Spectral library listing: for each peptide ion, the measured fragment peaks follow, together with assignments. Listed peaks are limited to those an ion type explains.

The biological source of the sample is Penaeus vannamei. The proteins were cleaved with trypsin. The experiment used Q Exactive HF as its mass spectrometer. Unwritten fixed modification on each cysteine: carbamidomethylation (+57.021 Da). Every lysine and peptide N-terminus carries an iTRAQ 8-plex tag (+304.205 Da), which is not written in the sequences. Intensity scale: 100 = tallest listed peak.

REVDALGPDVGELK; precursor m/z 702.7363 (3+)
270.1086  29% = internal GPD;
402.7287  42% = b4^2;
438.2492  24% = b5^2;
451.3161  84% = y1;
494.7899  24% = b6^2;
523.2993  29% = b7^2;
564.4011  30% = y2;
616.3563  24% = y9^2;
629.3406  100% = b9^2;
750.4651  53% = y4;
804.4514  21% = b4;
875.4897  25% = b5;
988.5690  28% = b6;
1045.5968  27% = b7
Posterior probability: 99%

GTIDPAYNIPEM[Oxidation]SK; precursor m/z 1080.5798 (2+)
362.2292  15% = b1;
451.3130  24% = y1;
463.2782  17% = b2;
538.3469  7% = y2;
576.3627  14% = b3;
691.3889  100% = b4;
847.4783  34% = y5-CH4SO;
859.4796  9% = b6;
911.4763  23% = y5;
1048.5739  16% = prec-CH4SO^2;
1136.5817  17% = b8;
1249.6682  16% = b9;
1405.7581  14% = y10-CH4SO;
1469.7611  8% = y10
Posterior probability: 99%

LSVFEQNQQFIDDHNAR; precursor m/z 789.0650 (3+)
101.0713  41% = immonium Q;
102.0552  20% = immonium E;
110.0715  100% = immonium H;
175.1194  41% = y1;
243.1084  22% = internal QN;
277.1178  24% = internal FE;
418.2917  82% = b1;
487.3108  21% = b2-H2O;
497.2575  84% = y4;
505.3250  38% = b2;
586.3813  35% = b3-H2O;
604.3934  66% = b3;
612.2864  43% = y5;
727.3116  51% = y6;
751.4633  49% = b4;
840.3947  46% = y7;
880.5059  41% = b5;
987.4619  55% = y8;
1008.5561  23% = b6;
1115.5204  21% = y9
Posterior probability: 99%